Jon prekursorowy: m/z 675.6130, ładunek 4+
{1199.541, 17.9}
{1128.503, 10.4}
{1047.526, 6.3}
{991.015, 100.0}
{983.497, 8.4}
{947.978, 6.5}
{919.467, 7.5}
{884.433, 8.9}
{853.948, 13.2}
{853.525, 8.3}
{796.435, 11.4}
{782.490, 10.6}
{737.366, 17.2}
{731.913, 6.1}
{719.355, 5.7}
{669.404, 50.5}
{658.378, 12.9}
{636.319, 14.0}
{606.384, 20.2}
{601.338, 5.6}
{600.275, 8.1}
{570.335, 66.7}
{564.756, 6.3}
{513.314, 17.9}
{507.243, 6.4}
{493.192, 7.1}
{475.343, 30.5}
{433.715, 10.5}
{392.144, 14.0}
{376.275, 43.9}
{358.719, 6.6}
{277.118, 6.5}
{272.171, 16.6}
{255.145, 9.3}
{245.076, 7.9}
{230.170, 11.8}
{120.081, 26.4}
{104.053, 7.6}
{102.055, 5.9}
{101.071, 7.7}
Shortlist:
- (+229.16)-EIELEDK(+229.16)FEN(+0.98)MGAQMVK(+229.16) 0.98
Chemical formula: C110[13C]12H198N23[15N]3O37S2 | Calculated mass: 2698.4166 Da | Matched intensity: 37% | Backbone bonds with an ion: 11 of 16 | Residues the ladder does not order: E1-E3, L4-K7
Peaks accounted for:
101.071 Imm-Q
102.055 Imm-E
104.053 Imm-M
120.081 Imm-F
230.170 whole tag
376.275 y1
392.144 internal-FEN(+0.98)
475.343 y2
601.338 b3
606.384 y3
658.378 b7++
731.913 b8++
796.435 b9++
853.948 b10++
919.467 b11++
947.978 b12++
983.497 b13++
1047.526 b14++

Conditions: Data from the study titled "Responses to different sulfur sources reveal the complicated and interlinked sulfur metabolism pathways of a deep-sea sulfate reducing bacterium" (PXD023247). The sample under study is from Oceanidesulfovibrio marinus. The sample: run type: fraction series; strain: CS1; material: cells. Proteolytic enzyme: trypsin. The spectra come from Q Exactive Plus, and fragmentation was by HCD.